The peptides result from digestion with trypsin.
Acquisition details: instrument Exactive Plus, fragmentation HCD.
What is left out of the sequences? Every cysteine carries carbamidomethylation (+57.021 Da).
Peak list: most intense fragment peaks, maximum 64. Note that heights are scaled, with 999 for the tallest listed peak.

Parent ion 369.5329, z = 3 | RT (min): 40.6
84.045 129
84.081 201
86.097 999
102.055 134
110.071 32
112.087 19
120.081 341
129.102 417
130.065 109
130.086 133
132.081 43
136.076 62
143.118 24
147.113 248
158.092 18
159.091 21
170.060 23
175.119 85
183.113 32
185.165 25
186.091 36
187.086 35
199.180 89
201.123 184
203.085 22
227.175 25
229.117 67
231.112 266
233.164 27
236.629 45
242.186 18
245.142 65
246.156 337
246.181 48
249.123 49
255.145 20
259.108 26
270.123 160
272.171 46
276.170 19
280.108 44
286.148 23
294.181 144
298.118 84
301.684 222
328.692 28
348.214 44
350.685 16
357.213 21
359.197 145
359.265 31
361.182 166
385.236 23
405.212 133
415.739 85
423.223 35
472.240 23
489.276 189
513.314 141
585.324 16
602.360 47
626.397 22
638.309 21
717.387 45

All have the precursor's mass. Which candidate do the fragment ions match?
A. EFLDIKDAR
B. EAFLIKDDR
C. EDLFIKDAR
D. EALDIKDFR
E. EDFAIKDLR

The peptide is EFLDIKDAR (A).

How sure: 99%
Ion assignments: 175.119 = y1, 246.156 = y2, 361.182 = y3, 489.276 = y4, 245.142 = y4²⁺, 602.360 = y5, 301.684 = y5²⁺, 717.387 = y6, 359.197 = y6²⁺, 415.739 = y7²⁺, 158.092 = y1-NH3, 236.629 = y4-NH3²⁺, 350.685 = y6-NH3²⁺, 259.108 = b2-H2O, 102.055 = a1, 249.123 = a2, 201.123 = int. LD-CO, 229.117 = int. LD, 242.186 = int. IK, 357.213 = int. DIK, 472.240 = int. DIKD, 84.045 = E-H2O immonium, 84.081 = K-NH3 immonium, 86.097 = L/I immonium, 112.087 = R-NH3 immonium, 120.081 = F immonium